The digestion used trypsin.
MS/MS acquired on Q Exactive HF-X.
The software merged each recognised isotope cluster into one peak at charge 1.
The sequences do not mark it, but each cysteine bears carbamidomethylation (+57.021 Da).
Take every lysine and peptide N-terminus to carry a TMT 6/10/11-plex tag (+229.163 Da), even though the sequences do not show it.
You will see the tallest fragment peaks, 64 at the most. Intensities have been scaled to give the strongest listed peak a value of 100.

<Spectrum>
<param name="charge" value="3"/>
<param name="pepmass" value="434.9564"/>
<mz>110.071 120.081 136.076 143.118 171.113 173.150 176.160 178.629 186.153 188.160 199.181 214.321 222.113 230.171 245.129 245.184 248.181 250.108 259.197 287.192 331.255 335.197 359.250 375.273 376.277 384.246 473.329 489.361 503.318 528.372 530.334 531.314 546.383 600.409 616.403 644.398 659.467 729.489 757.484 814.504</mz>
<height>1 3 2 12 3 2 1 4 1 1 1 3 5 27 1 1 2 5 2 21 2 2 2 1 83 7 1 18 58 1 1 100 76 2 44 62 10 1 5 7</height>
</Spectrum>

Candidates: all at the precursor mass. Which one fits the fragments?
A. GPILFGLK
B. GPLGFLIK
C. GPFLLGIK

Answer: C (GPFLLGIK). Compare the matched b and y ions: 8 for A, 6 for B and 11 for C.

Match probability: 0.99
Marked peaks:
  120.081 imm F
  143.118 LG-CO internal
  171.113 LG internal
  230.171 intact tag
  245.129 PF internal
  245.184 y2^2
  259.197 a1
  287.192 b1
  359.250 y1-NH3
  376.277 y1
  384.246 b2
  489.361 y2
  503.318 a3
  528.372 y3-H2O
  531.314 b3
  546.383 y3
  616.403 a4
  644.398 b4
  659.467 y4
  729.489 a5
  757.484 b5
  814.504 b6